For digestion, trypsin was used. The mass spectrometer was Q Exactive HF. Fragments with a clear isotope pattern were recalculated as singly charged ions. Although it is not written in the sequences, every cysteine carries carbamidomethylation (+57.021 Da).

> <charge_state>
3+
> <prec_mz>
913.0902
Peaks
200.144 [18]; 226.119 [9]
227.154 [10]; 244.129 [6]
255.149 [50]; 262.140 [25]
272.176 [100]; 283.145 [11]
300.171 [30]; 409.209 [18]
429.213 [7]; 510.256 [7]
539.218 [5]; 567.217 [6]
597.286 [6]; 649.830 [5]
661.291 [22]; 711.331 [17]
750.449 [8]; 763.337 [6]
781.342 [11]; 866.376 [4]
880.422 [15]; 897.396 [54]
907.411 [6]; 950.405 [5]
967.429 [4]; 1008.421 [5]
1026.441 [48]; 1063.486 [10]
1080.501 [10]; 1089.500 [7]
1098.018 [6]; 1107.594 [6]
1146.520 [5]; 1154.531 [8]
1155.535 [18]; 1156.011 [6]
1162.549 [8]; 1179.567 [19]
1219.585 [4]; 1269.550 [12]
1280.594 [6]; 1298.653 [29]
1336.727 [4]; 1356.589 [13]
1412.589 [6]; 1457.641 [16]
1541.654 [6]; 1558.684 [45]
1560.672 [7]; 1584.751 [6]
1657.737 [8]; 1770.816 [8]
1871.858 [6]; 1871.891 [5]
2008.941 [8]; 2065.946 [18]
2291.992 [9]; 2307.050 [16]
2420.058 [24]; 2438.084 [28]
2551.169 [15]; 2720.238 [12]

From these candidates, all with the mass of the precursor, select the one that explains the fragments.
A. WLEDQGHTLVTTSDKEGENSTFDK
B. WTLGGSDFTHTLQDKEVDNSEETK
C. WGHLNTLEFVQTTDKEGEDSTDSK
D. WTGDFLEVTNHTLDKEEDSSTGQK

(A)
Matched b and y fragment ions: 25 for A, 2 for B, 2 for C and 1 for D.

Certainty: very high
Annotated peaks: {"262.140": "y2", "409.209": "y3", "510.256": "y4", "597.286": "y5", "711.331": "y6", "897.396": "y8", "1026.441": "y9", "1154.531": "y10", "1269.550": "y11", "1356.589": "y12", "1457.641": "y13", "1558.684": "y14", "1657.737": "y15", "1770.816": "y16", "1871.891": "y17", "2008.941": "y18", "2065.946": "y19", "2438.084": "y22", "2551.169": "y23", "300.171": "b2", "429.213": "b3", "866.376": "b7", "967.429": "b8", "1080.501": "b9", "1179.567": "b10", "244.129": "y2-18", "1008.421": "y9-18", "1541.654": "y14-17", "2291.992": "y21-17", "1146.520": "y21-17^2", "2420.058": "y22-18", "950.405": "b8-17", "1063.486": "b9-17", "1162.549": "b10-17", "1156.011": "b21-18^2", "272.176": "a2", "907.411": "parent-17^3"}